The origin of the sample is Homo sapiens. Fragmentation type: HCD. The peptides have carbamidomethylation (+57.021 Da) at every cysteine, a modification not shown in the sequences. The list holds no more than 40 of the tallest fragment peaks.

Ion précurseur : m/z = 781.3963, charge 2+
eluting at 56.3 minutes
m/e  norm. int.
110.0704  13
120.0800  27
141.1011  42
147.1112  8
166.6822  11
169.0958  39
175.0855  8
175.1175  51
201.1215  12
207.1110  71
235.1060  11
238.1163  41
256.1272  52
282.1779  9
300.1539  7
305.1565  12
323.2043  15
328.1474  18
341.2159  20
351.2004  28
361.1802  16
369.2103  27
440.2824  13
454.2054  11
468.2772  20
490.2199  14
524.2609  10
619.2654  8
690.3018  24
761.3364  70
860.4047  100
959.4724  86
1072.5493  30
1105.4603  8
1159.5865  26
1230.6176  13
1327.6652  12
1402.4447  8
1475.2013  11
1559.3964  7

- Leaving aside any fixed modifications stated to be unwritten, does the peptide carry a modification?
  No modifications to list.

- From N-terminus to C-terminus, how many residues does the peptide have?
  Length: 15 residues.

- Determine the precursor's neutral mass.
  It is 1560.778 Da, since (m/z − 1.00728) × 2 gives that value.

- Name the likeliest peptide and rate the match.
  SFPASLVVAAEEGER (99%)

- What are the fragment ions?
  175.12  y_1
361.18  y_3
619.27  y_5
690.30  y_6
761.34  y_7
860.40  y_8
959.47  y_9
1159.59  y_11
1230.62  y_12
1327.67  y_13
235.11  b_2
1072.55  b_11
207.11  a_2
141.10  internal PA-CO
169.10  internal PA
201.12  internal SL
238.12  internal PAS-H2O
256.13  internal PAS
341.22  internal VVAA
369.21  internal PASL
468.28  internal PASLV
120.08  immonium F

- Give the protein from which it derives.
  Integrin alpha-IIb (ITGA2B, P08514), residues 785 to 799.

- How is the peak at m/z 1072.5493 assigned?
  m/z 1072.5493 corresponds to b_11, i.e. the first 11 residues (SFPASLVVAAE), charge 1+.

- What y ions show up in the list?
  y1, y3, y5, y6, y7, y8, y9, y11, y12 and y13.

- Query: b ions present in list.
  b2 and b11.